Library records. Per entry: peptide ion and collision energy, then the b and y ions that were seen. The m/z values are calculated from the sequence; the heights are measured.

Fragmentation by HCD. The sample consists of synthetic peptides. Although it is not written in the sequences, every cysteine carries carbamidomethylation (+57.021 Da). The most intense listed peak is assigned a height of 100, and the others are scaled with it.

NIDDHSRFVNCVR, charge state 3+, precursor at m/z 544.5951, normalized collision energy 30
175.119	6	y(1)+
228.134	7	b(2)+
519.269	10	y(8)++
548.261	4	y(4)+
587.799	30	y(9)++
645.312	21	y(10)++
647.329	2	y(5)+
702.826	100	y(11)++
759.368	9	y(12)++
794.398	3	y(6)+

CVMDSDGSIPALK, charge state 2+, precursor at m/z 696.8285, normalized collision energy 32
147.113	6	y(1)+
260.106	58	b(2)+
260.197	10	y(2)+
331.234	4	y(3)+
391.147	8	b(3)+
428.287	100	y(4)+
506.174	5	b(4)+
541.371	4	y(5)+
628.403	2	y(6)+
685.424	13	y(7)+
800.451	7	y(8)+
887.483	15	y(9)+
1002.510	22	y(10)+
1133.551	38	y(11)+
1232.619	2	y(12)+

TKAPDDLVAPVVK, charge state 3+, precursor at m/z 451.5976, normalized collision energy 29
147.113	7	y(1)+
221.655	15	y(4)++
230.150	11	b(2)+
246.181	25	y(2)+
257.137	2	b(5)++
257.173	6	y(5)++
301.187	11	b(3)+
306.708	3	y(6)++
314.650	13	b(6)++
345.250	6	y(3)+
371.193	6	b(7)++
442.302	79	y(4)+
513.267	6	b(5)+
513.340	100	y(5)+
526.803	2	y(10)++
612.408	89	y(6)+
628.294	72	b(6)+
725.492	5	y(7)+
741.378	57	b(7)+
840.446	8	b(8)+
955.546	2	y(9)+

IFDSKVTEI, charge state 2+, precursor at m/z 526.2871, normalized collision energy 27
132.102	21	y(1)+
261.160	32	b(2)+
376.187	6	b(3)+
460.740	3	b(8)++
461.261	21	y(4)+
463.219	2	b(4)+
469.745	4	y(8)++
589.356	5	y(5)+
591.314	3	b(5)+
676.388	19	y(6)+
690.382	5	b(6)+
791.415	100	y(7)+
920.472	21	b(8)+
938.483	56	y(8)+

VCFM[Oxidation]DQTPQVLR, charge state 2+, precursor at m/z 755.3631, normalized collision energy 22
175.119	23	y(1)+
260.106	47	b(2)+
288.203	27	y(2)+
387.271	11	y(3)+
407.175	13	b(3)+
515.330	2	y(4)+
554.210	14	b(4)+
612.383	100	y(5)+
625.814	53	y(10)++
669.237	12	b(5)+
705.829	36	y(11)++
713.430	34	y(6)+
797.296	13	b(6)+
841.489	19	y(7)+
898.343	28	b(7)+
956.516	31	y(8)+
1103.551	20	y(9)+
1123.455	3	b(9)+
1222.523	11	b(10)+
1250.620	46	y(10)+
1335.607	8	b(11)+

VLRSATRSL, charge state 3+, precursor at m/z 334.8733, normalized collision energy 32
132.102	4	y(1)+
219.134	5	y(2)+
375.235	3	y(3)+
395.730	100	y(7)++
452.272	100	y(8)++
476.283	9	y(4)+
547.320	6	y(5)+
634.352	24	y(6)+